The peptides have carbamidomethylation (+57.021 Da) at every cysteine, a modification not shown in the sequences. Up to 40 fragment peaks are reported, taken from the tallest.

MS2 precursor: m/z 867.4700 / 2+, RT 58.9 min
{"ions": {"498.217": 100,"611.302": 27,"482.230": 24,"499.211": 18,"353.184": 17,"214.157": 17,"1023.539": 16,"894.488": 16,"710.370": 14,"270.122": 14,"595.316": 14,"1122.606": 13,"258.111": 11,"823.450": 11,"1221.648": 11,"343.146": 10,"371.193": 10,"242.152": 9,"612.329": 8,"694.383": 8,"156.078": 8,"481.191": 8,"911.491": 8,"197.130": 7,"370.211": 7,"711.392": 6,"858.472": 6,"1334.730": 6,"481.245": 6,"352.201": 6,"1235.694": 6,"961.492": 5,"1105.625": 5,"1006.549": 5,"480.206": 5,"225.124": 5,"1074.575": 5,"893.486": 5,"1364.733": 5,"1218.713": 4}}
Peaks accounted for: y1 +H (156.078) | y2 +N (270.122) | y4 +PM (498.217) | y5 +L (611.302) | y6 +V (710.370) | y7 +I (823.450) | y8 +A (894.488) | y9 +E (1023.539) | y10 +V (1122.606) | y11 +L (1235.694) | y12 +E (1364.733) | b2 +QI (242.152) | b3 +Q (370.211) | b8 (911.491) | y4-H2O (480.206) | y4-NH3 (481.191) | b2-NH3 (225.124) | b3-H2O (352.201) | b3-NH3 (353.184) | b4-H2O (481.245) | b4-NH3 (482.230) | b5-NH3 (595.316) | b6-NH3 (694.383) | b8-H2O (893.486) | b10-H2O (1105.625) | b11-H2O (1218.713) | a2 (214.157) | p-H2O(2+) (858.472) | int(QE) (258.111) | int(PMN) (343.146) | int(IQE) (371.193)
Leading candidate: QIQELVEAIVLPMNH, very high, 99%
Modifications: none
Monoisotopic mass: 1732.9182 Da
Share of listed intensity explained: 85%
Taxon: Homo sapiens
Neutral mass: 1732.925 Da

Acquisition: Organism: Homo sapiens. MS2 fragmentation method: HCD.